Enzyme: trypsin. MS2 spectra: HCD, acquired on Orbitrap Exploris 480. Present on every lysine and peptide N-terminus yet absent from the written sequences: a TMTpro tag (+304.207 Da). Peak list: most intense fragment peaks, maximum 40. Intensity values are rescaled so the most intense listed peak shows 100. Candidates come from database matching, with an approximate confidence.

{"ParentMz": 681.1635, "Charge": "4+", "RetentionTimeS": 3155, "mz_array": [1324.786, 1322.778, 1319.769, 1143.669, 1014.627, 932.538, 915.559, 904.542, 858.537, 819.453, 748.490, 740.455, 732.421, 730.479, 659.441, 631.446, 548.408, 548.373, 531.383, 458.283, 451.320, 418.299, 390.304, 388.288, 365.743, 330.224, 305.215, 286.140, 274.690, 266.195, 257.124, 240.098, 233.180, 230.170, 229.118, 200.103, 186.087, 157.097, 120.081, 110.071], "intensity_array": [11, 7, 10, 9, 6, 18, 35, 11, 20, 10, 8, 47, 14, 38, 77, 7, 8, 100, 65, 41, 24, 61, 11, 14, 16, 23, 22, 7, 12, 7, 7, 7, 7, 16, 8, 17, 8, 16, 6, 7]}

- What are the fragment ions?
  451.320 [y1 +K], 548.373 [y2 +P], 274.690 [y2 2+], 748.490 [y4 +SL], 740.455 [y8 2+], 418.299 [b1 +L], 531.383 [b2 +L], 659.441 [b3 +Q], 730.479 [b4 +A], 858.537 [b5 +Q], 915.559 [b6 +G], 1014.627 [b7 +V], 1143.669 [b8 +E], 365.743 [y4-H2O 2+], 390.304 [a1], 631.446 [a3], 157.097 [int GV], 186.087 [int QG], 200.103 [int QA], 229.118 [int VE], 257.124 [int AQG], 286.140 [int GVE], 732.421 [int PSKD], 819.453 [int PSKDS], 932.538 [int PSKDSL], 305.215 [tag ion]

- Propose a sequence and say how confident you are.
  LLQAQGVEVPSKDSLPK
Chance of being right: 99%

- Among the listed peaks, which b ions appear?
  b1, b2, b3, b4, b5, b6, b7 and b8.

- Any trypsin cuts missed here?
  Cleavage was missed after K12, for a total of 1.

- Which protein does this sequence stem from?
  Eukaryotic translation initiation factor 5B (EIF5B, O60841), residues 425 to 441.